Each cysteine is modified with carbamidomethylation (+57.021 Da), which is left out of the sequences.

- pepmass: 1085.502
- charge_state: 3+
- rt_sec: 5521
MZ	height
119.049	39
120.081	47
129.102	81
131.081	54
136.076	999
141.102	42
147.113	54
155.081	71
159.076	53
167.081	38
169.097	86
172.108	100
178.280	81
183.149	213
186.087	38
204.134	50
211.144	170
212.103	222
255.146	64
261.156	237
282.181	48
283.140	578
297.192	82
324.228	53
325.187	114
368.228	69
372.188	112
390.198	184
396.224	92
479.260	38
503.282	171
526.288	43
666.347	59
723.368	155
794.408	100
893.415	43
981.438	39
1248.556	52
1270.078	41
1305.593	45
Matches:
1) NPLCKAFFQRPRDHCSEGDVTWYENK [0.60]
Observed mass: 3253.484 Da
Identified fragments:
136.08 imm(Y)
261.16 y2
212.10 b2
183.15 internal PL-CO
390.20 y3
211.14 internal PL
325.19 b3
372.19 y3-H2O
297.19 a3
129.10 y1-H2O
147.11 y1
131.08 y2++
120.08 imm(F)

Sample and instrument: Source organism: Mus musculus. Protein digestion was performed with trypsin. Spectra from LTQ Orbitrap, fragmentation method HCD.